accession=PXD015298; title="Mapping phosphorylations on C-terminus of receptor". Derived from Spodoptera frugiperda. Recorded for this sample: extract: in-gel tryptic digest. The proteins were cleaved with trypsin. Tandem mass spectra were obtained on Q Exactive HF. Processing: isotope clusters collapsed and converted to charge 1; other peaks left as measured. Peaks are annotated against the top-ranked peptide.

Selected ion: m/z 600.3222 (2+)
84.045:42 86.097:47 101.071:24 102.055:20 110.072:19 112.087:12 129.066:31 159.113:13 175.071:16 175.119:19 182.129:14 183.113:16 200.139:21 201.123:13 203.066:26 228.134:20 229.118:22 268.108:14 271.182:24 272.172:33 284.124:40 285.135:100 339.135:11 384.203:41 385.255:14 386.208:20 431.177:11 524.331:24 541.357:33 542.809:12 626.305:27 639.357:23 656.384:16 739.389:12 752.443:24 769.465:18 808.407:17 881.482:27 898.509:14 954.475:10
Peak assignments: [(175.119, "y1 +R"), (272.172, "y2 +P"), (541.357, "y4 +LR"), (656.384, "y5 +D"), (769.465, "y6 +L"), (898.509, "y7 +E"), (542.809, "y9^2+ +SV"), (203.066, "b2 +DS"), (431.177, "b4 +VE"), (524.331, "y4-NH3"), (639.357, "y5-NH3"), (752.443, "y6-NH3"), (881.482, "y7-NH3"), (284.124, "b3-H2O"), (175.071, "a2"), (201.123, "int. VE-CO"), (229.118, "int. VE"), (84.045, "imm. E-H2O"), (86.097, "imm. L/I"), (102.055, "imm. E"), (112.087, "imm. R-NH3")]
Peptide call: DSVELDLRPR (confidence 0.99)
Monoisotopic mass: 1198.6306 Da; Intensity explained: 52%; Backbone bonds with an ion: 8 of 9; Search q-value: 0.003; Precursor neutral mass: 1198.630 Da; Residues whose order the peaks leave open: L7-R8